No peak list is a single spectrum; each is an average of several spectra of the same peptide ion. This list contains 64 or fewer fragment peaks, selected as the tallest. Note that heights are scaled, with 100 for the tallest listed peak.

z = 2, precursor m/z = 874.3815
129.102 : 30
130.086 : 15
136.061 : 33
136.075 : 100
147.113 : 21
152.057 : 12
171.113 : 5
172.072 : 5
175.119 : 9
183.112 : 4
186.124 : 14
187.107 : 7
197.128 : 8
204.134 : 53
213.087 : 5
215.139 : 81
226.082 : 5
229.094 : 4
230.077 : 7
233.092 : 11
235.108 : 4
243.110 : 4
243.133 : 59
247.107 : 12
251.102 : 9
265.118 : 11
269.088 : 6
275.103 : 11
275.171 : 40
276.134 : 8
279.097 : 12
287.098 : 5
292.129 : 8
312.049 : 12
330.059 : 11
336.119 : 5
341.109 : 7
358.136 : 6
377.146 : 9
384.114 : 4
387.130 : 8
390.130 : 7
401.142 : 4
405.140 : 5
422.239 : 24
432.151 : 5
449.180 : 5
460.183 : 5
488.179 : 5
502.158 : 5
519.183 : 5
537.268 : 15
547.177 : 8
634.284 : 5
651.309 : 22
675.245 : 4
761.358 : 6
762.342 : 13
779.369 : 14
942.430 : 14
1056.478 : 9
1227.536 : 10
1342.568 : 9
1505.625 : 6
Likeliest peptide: LEYDGNNYQNDFAGK [firm, 99%]
Mods: none; Elemental formula: C76H106N20O28; Monoisotopic mass: 1746.7485 Da; Intensity explained: 74%; Protein match: Uncharacterized lipoprotein GfcD (gfcD, P75882); Protein's organism: Escherichia coli; Residues whose order the peaks leave open: L1-E2, G5-N6
Annotated peaks: 136.075 -> Y immonium, 215.139 -> a2+, 243.133 -> b2+, 204.134 -> y2+, 275.171 -> y3+, 129.102 -> y1-H2O+, 422.239 -> y4+, 651.309 -> y6+, 147.113 -> y1+, 130.086 -> y1-NH3+, 537.268 -> y5+, 942.430 -> y8+, 186.124 -> y2-H2O+, 779.369 -> y7+, 762.342 -> y7-NH3+, 279.097 -> YD internal, 1227.536 -> y11+, 1342.568 -> y12+, 251.102 -> YD-CO internal, 377.146 -> NDF internal, 1056.478 -> y9+, 292.129 -> YQ internal, 276.134 -> FAG internal, 230.077 -> ND internal, 187.107 -> y2-NH3+, 1505.625 -> y13+, 358.136 -> QND internal, 761.358 -> y7-H2O+, 336.119 -> YDG internal, 449.180 -> GNNY internal, 634.284 -> y6-NH3+, 287.098 -> DGN internal, 172.072 -> GN internal, 401.142 -> DGNN internal, 243.110 -> QN internal, 229.094 -> NN internal

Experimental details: Sample organism: Escherichia coli. Method used for fragmentation: HCD.